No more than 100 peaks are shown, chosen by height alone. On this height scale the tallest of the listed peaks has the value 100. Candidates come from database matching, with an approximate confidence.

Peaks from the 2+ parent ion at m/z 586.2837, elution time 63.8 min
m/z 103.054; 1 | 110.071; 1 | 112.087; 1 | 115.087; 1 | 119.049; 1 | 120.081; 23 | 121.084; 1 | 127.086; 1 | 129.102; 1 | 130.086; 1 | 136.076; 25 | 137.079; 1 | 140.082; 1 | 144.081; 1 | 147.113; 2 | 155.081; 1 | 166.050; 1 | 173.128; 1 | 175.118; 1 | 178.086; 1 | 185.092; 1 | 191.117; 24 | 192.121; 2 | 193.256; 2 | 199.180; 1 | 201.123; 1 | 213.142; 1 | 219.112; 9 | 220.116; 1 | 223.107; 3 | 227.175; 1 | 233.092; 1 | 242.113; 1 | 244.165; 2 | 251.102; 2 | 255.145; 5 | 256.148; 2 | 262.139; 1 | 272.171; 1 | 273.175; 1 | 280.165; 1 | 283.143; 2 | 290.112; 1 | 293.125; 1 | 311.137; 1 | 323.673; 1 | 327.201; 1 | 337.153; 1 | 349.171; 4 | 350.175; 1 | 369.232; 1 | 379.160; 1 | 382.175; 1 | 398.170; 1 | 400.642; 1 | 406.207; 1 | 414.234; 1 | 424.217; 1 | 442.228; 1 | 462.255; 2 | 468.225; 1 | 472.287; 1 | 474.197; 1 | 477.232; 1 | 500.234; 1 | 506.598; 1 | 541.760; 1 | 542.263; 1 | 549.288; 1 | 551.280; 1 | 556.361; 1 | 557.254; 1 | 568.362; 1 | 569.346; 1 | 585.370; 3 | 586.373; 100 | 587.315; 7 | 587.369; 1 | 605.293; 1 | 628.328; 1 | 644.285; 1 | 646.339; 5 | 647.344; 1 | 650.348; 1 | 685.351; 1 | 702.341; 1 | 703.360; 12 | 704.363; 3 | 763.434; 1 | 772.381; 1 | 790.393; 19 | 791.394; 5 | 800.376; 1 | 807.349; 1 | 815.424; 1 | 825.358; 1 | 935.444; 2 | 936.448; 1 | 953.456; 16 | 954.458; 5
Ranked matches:
1. AFYSGPSLSDK (prob. 0.99)
Chemical formula: C53H78N12O18
Calculated mass: 1170.5557 Da
Precursor error: -2.4 ppm
Protein match: Phosphatidylinositol-glycan-specific phospholipase D (GPLD1, P80108)
Residues: 549-559
Protein's organism: Homo sapiens
Order taken from the database: A1-F2
Marked peaks:
120.081: F immonium
121.084: F immonium iso1
127.086: GP-CO internal
129.102: y1-H2O
130.086: y1-NH3
136.076: Y immonium
137.079: Y immonium iso1
147.113: y1
155.081: GP internal
173.128: SL-CO internal
185.092: PS internal
191.117: a2
192.121: a2 iso1
201.123: SL internal
219.112: b2
220.116: b2 iso1
223.107: YS-CO internal
233.092: YS-H2O internal
242.113: SGP internal
251.102: YS internal
262.139: y2
283.143: FY-CO internal
311.137: FY internal
323.673: y6++
349.171: y3
350.175: y3 iso1
382.175: b3
398.170: FYS internal
462.255: y4
468.225: y9-H2O++
477.232: y9++
500.234: PSLSD internal
541.760: y10-H2O++
542.263: y10-H2O++ iso1
549.288: y5
628.328: y6-H2O
646.339: y6
647.344: y6 iso1
685.351: y7-H2O
703.360: y7
704.363: y7 iso1
772.381: y8-H2O
790.393: y8
791.394: y8 iso1
935.444: y9-H2O
936.448: y9-H2O iso1
953.456: y9
954.458: y9 iso1

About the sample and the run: The sample derives from Homo sapiens. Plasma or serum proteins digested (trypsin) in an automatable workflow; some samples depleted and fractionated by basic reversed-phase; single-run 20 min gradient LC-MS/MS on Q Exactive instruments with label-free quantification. Conditions of this sample: extract: depleted plasma, basic reversed-phase peptide fraction; fraction: 8. Fragmentation = HCD.